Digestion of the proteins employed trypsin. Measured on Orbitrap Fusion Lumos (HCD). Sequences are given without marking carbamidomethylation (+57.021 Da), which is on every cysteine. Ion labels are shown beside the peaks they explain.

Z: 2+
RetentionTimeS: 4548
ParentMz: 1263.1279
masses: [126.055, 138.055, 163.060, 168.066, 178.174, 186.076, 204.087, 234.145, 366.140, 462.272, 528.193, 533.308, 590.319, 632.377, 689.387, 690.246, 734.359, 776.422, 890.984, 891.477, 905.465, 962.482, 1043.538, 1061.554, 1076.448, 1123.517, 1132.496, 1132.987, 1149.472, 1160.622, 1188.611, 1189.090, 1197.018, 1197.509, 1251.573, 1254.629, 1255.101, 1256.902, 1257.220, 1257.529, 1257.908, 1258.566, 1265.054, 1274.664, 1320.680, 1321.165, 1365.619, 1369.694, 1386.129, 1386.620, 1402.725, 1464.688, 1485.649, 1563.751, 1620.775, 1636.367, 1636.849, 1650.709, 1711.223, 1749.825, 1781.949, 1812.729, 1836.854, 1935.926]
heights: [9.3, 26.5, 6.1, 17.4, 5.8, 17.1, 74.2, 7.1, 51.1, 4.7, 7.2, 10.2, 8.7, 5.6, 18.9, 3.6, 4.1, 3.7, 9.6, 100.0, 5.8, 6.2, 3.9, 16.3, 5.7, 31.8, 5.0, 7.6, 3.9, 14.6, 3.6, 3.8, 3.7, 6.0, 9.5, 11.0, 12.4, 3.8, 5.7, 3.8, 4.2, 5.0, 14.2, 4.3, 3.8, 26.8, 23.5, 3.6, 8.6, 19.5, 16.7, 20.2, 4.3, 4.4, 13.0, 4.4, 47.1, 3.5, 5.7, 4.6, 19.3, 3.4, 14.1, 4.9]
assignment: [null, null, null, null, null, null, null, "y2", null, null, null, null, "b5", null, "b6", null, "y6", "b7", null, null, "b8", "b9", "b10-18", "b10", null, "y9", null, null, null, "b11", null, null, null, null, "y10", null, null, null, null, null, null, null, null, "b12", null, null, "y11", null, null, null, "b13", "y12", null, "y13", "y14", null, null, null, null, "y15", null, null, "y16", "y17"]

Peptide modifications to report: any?
Yes, it is modified: deamidation on Q8.

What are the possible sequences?
YAELLVSQ(+0.98)GVVNQPEYEEEISK
Conf.: 0.99

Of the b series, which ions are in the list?
b5, b6, b7, b8, b9, b10, b11, b12 and b13.

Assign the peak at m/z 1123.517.
The peak at m/z 1123.517 belongs to y9, i.e. the last 9 residues (PEYEEEISK), charge 1+.

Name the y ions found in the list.
y2, y6, y9, y10, y11, y12, y13, y14, y15, y16 and y17.